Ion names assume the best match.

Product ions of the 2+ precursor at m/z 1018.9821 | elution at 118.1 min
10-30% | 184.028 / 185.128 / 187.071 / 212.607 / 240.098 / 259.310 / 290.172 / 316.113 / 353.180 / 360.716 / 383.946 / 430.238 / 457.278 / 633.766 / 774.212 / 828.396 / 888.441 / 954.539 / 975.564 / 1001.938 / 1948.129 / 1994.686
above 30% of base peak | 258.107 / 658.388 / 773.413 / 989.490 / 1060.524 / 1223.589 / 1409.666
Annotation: y6 at 658.388 | y7 at 773.413 | y8 at 888.441 | y9 at 989.490 | y10 at 1060.524 | y11 at 1223.589 | y12 at 1409.666 | b2 at 185.128 | b4-H2O at 353.180 | internal GE at 187.071 | internal EQ-H2O at 240.098 | internal EQ at 258.107 | internal GEE at 316.113
Best match: LAGEEQWYATDDAALVER
Probability: 90%
Elemental formula: C89H133N23O32 | Precursor error: +0.5 ppm | Bonds covered: 8 of 17 | Taxon: Chlorobaculum tepidum

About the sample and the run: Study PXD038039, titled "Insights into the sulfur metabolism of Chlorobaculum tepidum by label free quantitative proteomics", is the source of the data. Biological source: Chlorobaculum tepidum TLS. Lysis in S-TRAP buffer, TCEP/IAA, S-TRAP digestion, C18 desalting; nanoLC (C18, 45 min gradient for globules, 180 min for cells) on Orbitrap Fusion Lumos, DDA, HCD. The sample: material: whole cell lysate; time: 20 hours post incubation. Protease for the digest: trypsin. How were the ions fragmented? By HCD.